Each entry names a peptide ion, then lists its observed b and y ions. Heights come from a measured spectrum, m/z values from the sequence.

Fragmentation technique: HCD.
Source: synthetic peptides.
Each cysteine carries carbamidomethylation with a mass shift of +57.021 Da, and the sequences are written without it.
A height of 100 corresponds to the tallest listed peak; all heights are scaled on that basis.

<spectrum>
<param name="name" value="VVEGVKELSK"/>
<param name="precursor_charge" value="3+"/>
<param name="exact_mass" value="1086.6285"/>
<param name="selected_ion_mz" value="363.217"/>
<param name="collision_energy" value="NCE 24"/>
<mz_array>147.113 199.144 234.145 302.687 347.229 352.221 380.732 385.208 445.253 476.271 494.787 604.366 703.435 760.456 889.499</mz_array>
<intensity_array>8 13 7 2 5 2 23 2 62 8 100 10 2 18 4</intensity_array>
<ann>"y1" "b2" "y2" "y5++" "y3" "y6++" "y7++" "b4" "y8++" "y4" "y9++" "y5" "y6" "y7" "y8"</ann>
</spectrum>

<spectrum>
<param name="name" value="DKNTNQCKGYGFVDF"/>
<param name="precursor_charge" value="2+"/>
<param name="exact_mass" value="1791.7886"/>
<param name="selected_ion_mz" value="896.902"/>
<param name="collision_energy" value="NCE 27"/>
<mz_array>166.086 244.129 281.113 358.172 380.182 459.220 573.263 584.271 605.269 633.780 701.321 707.314 756.849 804.356 814.362 839.388 861.352 932.451 989.447 1046.468 1092.482 1209.532 1220.541 1334.583 1413.622 1435.631</mz_array>
<intensity_array>7 13 17 11 4 9 11 4 4 3 9 22 50 6 100 16 4 6 11 5 9 14 5 4 7 4</intensity_array>
<ann>"y1" "b2" "y2" "b3" "y3" "b4" "b5" "y5" "b10++" "b11++" "b6" "b12++" "b13++" "y7" "b14++" "y14++" "b7" "y8" "b8" "b9" "y9" "b10" "y10" "y11" "b12" "y12"</ann>
</spectrum>

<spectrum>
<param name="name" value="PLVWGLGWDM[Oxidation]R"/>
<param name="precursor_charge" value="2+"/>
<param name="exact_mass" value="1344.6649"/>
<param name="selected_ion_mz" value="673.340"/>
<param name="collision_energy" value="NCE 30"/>
<mz_array>175.119 211.144 310.213 322.154 437.181 496.292 518.737 553.313 568.271 623.261 666.397 680.282 723.419 793.366 850.388 1024.525 1036.467 1135.535 1248.619</mz_array>
<intensity_array>5 100 50 15 4 8 5 8 2 5 6 27 1 9 53 3 68 37 8</intensity_array>
<ann>"y1" "b2" "b3" "y2" "y3" "b4" "y8++" "b5" "y9++" "y4" "b6" "y5" "b7" "y6" "y7" "b9" "y8" "y9" "y10"</ann>
</spectrum>

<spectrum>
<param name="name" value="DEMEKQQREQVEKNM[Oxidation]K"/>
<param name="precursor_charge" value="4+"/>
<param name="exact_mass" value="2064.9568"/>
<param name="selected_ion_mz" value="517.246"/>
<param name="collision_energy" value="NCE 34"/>
<mz_array>147.113 245.077 268.647 294.148 333.168 376.117 382.702 408.191 435.891 446.731 478.577 505.160 521.275 536.286 553.598 564.290 587.761 589.303 591.613 607.970 640.624 650.984 651.791 653.333 665.329 701.325 717.362 764.397 765.846 781.409 845.931</mz_array>
<intensity_array>9 61 4 7 1 5 1 13 1 3 3 1 28 14 2 24 3 7 1 100 2 6 14 10 10 4 19 3 3 10 4</intensity_array>
<ann>"y1" "b2" "y4++" "y2" "y5++" "b3" "y6++" "y3" "y10+++" "y7++" "y11+++" "b4" "y12+++" "y4" "b13+++" "y13+++" "b9++" "y9++" "b14+++" "y14+++" "b15+++" "y15+++" "b10++" "y10++" "y5" "b11++" "y11++" "y6" "b12++" "y12++" "y13++"</ann>
</spectrum>

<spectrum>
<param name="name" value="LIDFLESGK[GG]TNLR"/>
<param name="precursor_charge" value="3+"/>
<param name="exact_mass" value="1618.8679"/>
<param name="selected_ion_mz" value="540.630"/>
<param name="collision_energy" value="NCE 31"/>
<mz_array>175.119 227.175 288.203 342.202 373.219 401.730 402.246 445.246 489.271 503.294 509.767 566.309 602.355 639.844 697.357 745.432 753.899 802.453 889.485 1018.528 1131.612</mz_array>
<intensity_array>11 28 6 12 5 4 13 15 7 41 12 39 1 21 58 14 14 45 100 78 18</intensity_array>
<ann>"y1" "b2" "y2" "b3" "y5++" "y6++" "y3" "y7++" "b4" "y4" "y8++" "y9++" "b5" "y10++" "y11++" "y5" "y12++" "y6" "y7" "y8" "y9"</ann>
</spectrum>

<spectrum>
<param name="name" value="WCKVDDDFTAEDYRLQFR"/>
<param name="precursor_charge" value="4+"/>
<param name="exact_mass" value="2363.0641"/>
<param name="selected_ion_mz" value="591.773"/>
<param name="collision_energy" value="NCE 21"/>
<mz_array>347.117 402.671 433.554 441.751 460.184 482.577 499.264 533.719 563.786 584.242 599.304 630.627 649.828 673.325 684.282 723.362 726.669 741.796 780.876 804.334 838.389 919.361 945.437 1066.430</mz_array>
<intensity_array>3 3 11 81 19 13 10 21 24 17 75 3 100 9 2 20 30 26 13 2 3 12 2 3</intensity_array>
<ann>"b2" "b6++" "y10+++" "y6++" "b7++" "y11+++" "y7++" "b8++" "y8++" "b9++" "y9++" "y15+++" "y10++" "y16+++" "b11++" "y11++" "y17+++" "b12++" "y12++" "b6" "y13++" "b7" "y15++" "b8"</ann>
</spectrum>

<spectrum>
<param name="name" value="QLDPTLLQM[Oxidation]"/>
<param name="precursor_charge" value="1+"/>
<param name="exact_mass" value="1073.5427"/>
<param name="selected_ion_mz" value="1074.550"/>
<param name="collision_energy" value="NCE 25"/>
<mz_array>166.053 242.150 294.112 357.177 407.196 454.230 555.277 621.328 668.361 718.380 781.445 833.407 909.504</mz_array>
<intensity_array>3 13 39 10 43 1 13 3 78 100 96 26 44</intensity_array>
<ann>"y1" "b2" "y2" "b3" "y3" "b4" "b5" "y5" "b6" "y6" "b7" "y7" "b8"</ann>
</spectrum>

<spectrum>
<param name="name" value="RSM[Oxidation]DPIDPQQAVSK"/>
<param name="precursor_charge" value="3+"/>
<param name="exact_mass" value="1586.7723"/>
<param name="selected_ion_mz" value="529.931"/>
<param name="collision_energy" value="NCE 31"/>
<mz_array>147.113 196.092 234.145 253.605 302.131 333.213 358.673 379.214 391.176 404.250 416.187 436.727 506.203 532.309 592.772 603.255 628.290 660.367 716.340 757.420 831.367 872.447 985.531</mz_array>
<intensity_array>10 2 15 10 21 3 2 77 6 8 2 8 100 18 2 66 2 12 21 76 36 38 1</intensity_array>
<ann>"y1" "b3++" "y2" "b4++" "b5++" "y3" "b6++" "y7++" "b3" "y4" "b7++" "y8++" "b4" "y5" "b10++" "b5" "b11++" "y6" "b6" "y7" "b7" "y8" "y9"</ann>
</spectrum>

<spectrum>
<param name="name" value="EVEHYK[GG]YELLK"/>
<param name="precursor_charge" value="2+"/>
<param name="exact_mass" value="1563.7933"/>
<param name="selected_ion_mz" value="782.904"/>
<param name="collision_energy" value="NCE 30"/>
<mz_array>147.113 229.118 260.197 373.281 495.220 502.324 596.767 604.327 653.309 658.283 665.387 668.848 709.851 718.383 900.421 907.525 1063.484 1070.588 1192.527 1207.647 1305.611 1336.690 1418.695</mz_array>
<intensity_array>65 15 65 27 34 15 17 100 16 22 26 47 10 25 23 44 16 78 38 29 40 14 25</intensity_array>
<ann>"y1" "b2" "y2" "y3" "b4" "y4" "b8++" "y8++" "b9++" "b5" "y5" "y9++" "b10++" "y10++" "b6" "y6" "b7" "y7" "b8" "y8" "b9" "y9" "b10"</ann>
</spectrum>

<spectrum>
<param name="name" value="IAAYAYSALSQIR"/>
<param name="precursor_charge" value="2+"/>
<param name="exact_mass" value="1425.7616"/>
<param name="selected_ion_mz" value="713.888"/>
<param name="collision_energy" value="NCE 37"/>
<mz_array>175.119 185.128 256.166 288.203 416.262 419.229 490.266 503.294 616.378 687.415 774.447 937.510 1008.547 1171.611 1242.648 1313.685</mz_array>
<intensity_array>25 100 56 8 7 7 3 24 24 31 81 97 87 34 26 10</intensity_array>
<ann>"y1" "b2" "b3" "y2" "y3" "b4" "b5" "y4" "y5" "y6" "y7" "y8" "y9" "y10" "y11" "y12"</ann>
</spectrum>

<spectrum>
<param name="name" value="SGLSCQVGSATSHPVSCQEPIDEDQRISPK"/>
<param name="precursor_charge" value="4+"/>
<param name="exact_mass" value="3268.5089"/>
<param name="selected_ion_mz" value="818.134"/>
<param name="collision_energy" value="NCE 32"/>
<mz_array>145.061 147.113 244.166 258.145 331.198 345.177 364.724 422.238 444.282 486.759 505.208 544.273 600.383 600.815 633.266 649.341 666.658 712.344 713.862 728.441 732.334 734.846 741.355 775.038 798.717 827.727 843.468 846.734 857.907 858.377 879.757 901.423 922.443 950.957 972.511 975.787 999.483 1004.798 1048.473 1068.013 1087.538 1111.529 1149.510 1162.053 1197.571 1200.622 1241.087 1269.598 1297.675 1319.132 1426.717 1715.748</mz_array>
<intensity_array>14 9 57 54 19 29 26 5 2 25 10 12 3 5 12 77 9 7 9 38 19 3 4 8 8 15 11 84 9 6 38 26 5 7 24 7 100 12 5 15 39 11 3 11 13 9 5 45 60 17 6 3</intensity_array>
<ann>"b2" "y1" "y2" "b3" "y3" "b4" "y6++" "y7++" "y4" "y8++" "b5" "y9++" "y5" "y10++" "b6" "y11++" "y17+++" "y18+++" "y12++" "y6" "b7" "b15++" "y19+++" "y20+++" "y21+++" "y22+++" "y7" "y23+++" "y14++" "b17++" "y24+++" "y15++" "y25+++" "y16++" "y8" "y26+++" "y17++" "y27+++" "b11" "y18++" "y9" "y19++" "b22++" "y20++" "y21++" "y10" "y22++" "y23++" "y11" "y24++" "y12" "b17"</ann>
</spectrum>